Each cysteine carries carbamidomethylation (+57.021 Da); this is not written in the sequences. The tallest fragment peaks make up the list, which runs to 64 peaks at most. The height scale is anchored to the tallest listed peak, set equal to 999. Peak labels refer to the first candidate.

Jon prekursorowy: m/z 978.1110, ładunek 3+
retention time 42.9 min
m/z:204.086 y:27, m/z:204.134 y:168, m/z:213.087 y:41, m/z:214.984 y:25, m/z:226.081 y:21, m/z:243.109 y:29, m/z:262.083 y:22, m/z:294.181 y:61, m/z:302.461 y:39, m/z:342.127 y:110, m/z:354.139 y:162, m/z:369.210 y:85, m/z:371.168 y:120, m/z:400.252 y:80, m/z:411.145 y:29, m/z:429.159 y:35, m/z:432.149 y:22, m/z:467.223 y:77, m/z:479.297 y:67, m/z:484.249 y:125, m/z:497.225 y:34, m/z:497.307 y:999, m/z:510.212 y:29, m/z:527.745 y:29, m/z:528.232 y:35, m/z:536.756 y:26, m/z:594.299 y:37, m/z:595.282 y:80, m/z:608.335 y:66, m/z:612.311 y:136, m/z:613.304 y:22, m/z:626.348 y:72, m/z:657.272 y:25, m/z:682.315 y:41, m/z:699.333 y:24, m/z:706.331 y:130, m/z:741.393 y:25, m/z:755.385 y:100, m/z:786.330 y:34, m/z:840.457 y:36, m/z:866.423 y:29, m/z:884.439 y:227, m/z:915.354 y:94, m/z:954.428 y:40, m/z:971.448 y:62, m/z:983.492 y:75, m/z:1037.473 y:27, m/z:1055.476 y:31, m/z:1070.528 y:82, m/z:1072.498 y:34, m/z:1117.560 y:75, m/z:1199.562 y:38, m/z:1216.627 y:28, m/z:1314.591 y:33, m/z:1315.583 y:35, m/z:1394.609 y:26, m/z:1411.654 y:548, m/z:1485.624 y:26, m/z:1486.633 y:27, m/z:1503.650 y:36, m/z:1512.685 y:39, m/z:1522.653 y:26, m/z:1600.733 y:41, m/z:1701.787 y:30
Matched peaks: y2 = 204.134, y4 = 400.252, y5 = 497.307, y6 = 626.348, y7 = 755.385, y8 = 884.439, y9 = 983.492, y10 = 1070.528, y11 = 1199.562, y12 = 1314.591, y13 = 1411.654, y13++ = 706.331, y14 = 1512.685, b2 = 243.109, b3 = 371.168, b4 = 484.249, b5 = 612.311, b6 = 699.333, b9 = 971.448, b10 = 1072.498, y6-H2O = 608.335, y8-H2O = 866.423, y13-NH3 = 1394.609, b2-NH3 = 226.081, b3-NH3 = 354.139, b4-NH3 = 467.223, b5-H2O = 594.299, b5-NH3 = 595.282, b6-NH3 = 682.315, b9-NH3 = 954.428, b10-NH3 = 1055.476, b12-H2O = 1315.583, b14-H2O = 1503.650, b15-H2O = 1600.733, PD internal = 213.087, TC internal = 262.083, PPV internal = 294.181, PDE internal = 342.127, PDES internal = 429.159, PDESVE internal = 657.272
Interpretation: QNQLQSSGQTCTSTPDESVEEEPPVGK (prob. 99%)
Theoretical neutral mass: 2931.3040 Da | Precursor mass error: +2.4 ppm | Share of listed intensity explained: 82% | Neutral mass: 2931.311 Da

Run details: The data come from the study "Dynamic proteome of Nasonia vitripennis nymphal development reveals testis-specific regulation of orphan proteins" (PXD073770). The sample material stems from Nasonia vitripennis. Protease: trypsin. Mass spectrometer: Q Exactive HF.